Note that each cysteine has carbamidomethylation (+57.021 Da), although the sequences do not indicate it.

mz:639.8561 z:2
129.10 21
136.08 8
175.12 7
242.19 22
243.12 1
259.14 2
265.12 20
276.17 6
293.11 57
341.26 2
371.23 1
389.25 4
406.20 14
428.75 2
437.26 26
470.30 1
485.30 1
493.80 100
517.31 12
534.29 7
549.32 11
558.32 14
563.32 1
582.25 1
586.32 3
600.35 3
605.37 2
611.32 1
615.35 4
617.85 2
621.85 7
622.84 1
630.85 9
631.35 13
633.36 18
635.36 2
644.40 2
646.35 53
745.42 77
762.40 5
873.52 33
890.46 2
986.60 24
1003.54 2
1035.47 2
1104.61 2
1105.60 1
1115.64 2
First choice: YELKVEQITR
ID confidence: confident
Modified residues: none; Mass error: -0.2 ppm; Explained intensity: 92%; Precursor neutral mass: 1277.698 Da; Order taken from the database: none
Peak labels:
493.80  y8^2+
745.42  y6
293.11  b2
646.35  y5
873.52  y7
437.26  y7^2+
986.60  y8
242.19  internal LK
265.12  a2
633.36  b5
406.20  b3
558.32  y9^2+
631.35  prec-18^2+ iso1
517.31  y4
549.32  y9-18^2+
630.85  prec-18^2+
136.08  imm(Y)
175.12  y1
534.29  b4
276.17  y2
762.40  b6
389.25  y3
615.35  b5-18
341.26  internal LKV
605.37  a5
428.75  y7-17^2+
1003.54  b8
890.46  b7
259.14  y2-17
1115.64  y9
470.30  internal ELKV
485.30  y8-17^2+
371.23  internal ELK

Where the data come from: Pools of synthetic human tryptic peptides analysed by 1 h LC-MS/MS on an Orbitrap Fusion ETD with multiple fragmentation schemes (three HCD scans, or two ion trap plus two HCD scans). Recorded for this sample: run type: standard. Method used for fragmentation: HCD. Material: synthetic peptides.